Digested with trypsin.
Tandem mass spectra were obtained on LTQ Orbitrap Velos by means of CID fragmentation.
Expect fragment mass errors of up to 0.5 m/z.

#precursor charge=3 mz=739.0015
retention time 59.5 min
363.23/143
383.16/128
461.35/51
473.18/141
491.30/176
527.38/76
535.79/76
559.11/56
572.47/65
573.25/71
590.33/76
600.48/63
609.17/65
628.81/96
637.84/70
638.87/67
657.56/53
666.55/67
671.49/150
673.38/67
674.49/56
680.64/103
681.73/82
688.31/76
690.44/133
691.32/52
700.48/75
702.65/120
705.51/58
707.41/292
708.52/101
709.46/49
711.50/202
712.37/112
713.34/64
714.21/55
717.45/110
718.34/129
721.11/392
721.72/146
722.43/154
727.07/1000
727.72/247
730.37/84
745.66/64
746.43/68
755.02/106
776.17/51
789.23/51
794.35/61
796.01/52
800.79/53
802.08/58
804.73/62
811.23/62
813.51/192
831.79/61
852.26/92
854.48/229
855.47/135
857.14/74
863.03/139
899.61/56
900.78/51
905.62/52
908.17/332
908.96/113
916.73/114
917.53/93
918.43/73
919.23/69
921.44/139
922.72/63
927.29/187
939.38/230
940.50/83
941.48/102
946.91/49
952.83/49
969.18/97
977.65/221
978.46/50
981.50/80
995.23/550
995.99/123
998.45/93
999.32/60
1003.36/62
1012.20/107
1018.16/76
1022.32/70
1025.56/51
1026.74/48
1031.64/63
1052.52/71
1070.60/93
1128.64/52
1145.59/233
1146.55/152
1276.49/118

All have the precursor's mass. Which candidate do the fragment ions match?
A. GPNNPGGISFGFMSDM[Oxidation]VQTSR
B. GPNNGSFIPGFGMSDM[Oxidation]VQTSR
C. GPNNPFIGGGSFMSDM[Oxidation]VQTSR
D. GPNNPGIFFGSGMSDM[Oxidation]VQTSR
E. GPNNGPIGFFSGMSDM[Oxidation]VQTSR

It is A, GPNNPGGISFGFMSDM[Oxidation]VQTSR. Series b and y, matched ions: 20 for A, 16 for B, 16 for C, 12 for D and 15 for E.

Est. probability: 99%
Peaks accounted for: 363.23 y3; 383.16 b4; 491.30 y4; 590.33 y5; 628.81 y11-H2O++; 637.84 y11++; 707.41 b8; 708.52 b8 isotope; 711.50 y12++; 755.02 y13++; 794.35 b9; 813.51 b16++; 863.03 b17++; 908.17 y17-H2O++; 921.44 y8-H2O; 939.38 y8; 940.50 y8 isotope; 941.48 b10; 977.65 b19++; 981.50 b11-NH3; 998.45 b11; 999.32 b11 isotope; 1012.20 b20-H2O++; 1052.52 y9-H2O; 1070.60 y9 or y20-H2O++; 1145.59 b12; 1146.55 b12 isotope; 1276.49 b13